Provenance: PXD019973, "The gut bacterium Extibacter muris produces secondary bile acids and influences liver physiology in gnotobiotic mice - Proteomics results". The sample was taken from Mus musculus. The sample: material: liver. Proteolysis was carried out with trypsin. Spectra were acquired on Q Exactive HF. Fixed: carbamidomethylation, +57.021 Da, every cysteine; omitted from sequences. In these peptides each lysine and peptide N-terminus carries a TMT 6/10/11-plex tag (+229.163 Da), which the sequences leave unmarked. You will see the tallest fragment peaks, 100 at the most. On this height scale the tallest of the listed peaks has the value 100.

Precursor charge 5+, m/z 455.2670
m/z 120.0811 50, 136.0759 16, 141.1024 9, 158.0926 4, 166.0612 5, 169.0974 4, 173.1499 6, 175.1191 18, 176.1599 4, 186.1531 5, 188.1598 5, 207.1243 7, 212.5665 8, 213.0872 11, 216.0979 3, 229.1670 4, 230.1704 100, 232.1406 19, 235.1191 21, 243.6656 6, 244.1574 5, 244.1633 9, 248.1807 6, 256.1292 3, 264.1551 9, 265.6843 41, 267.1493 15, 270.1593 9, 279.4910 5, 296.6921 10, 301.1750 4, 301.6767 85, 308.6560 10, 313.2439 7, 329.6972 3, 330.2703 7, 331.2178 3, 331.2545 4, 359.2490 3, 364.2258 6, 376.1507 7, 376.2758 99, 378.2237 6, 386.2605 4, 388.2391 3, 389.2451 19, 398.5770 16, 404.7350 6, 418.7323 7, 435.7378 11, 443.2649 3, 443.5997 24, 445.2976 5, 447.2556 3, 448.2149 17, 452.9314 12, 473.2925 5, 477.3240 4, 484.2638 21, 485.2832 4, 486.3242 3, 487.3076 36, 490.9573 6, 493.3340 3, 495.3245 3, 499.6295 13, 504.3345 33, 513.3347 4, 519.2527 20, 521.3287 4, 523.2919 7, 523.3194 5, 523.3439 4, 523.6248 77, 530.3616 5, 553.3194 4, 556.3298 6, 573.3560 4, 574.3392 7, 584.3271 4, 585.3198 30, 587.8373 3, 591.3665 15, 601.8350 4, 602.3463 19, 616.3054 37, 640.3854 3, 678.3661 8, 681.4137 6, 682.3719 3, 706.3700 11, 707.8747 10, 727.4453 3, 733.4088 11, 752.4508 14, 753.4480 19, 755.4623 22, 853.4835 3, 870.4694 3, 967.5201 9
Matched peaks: 376.2758 is y_1 +K, 504.3345 is y_2 +Q, 591.3665 is y_3 +S, 331.2178 is b_1 +T, 244.1633 is b_2++ +R, 602.3463 is b_3 +D, 301.6767 is b_3++, 418.7323 is b_5++ +PH, 279.4910 is b_5+++, 398.5770 is b_6+++ +K, 452.9314 is b_7+++ +Y, 485.2832 is b_8+++ +P, 523.6248 is b_9+++ +D, 359.2490 is y_1-NH3, 486.3242 is y_2-H2O, 487.3076 is y_2-NH3, 244.1574 is y_2-NH3++, 573.3560 is y_3-H2O, 574.3392 is y_3-NH3, 585.3198 is b_3-NH3, 682.3719 is b_4-NH3, 376.1507 is YPD internal, 733.4088 is KYPD internal, 967.5201 is PHKYPD internal, 136.0759 is imm. Y, 230.1704 is intact tag
Shortlist:
  TRDPHKYPDISQK	firm
Modifications: only the fixed ones | Molecular formula: C93[13C]12H169N24[15N]3O28 | Calculated mass: 2271.2944 Da | Matched intensity: 47% | Backbone bonds with an ion: 11 of 12 | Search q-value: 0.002 | From protein: Aldehyde oxidase 3 (Aox3, G3X982) | Protein positions: 536-548 | Measured neutral mass: 2271.299 Da | Stretches of unproven order: P4-H5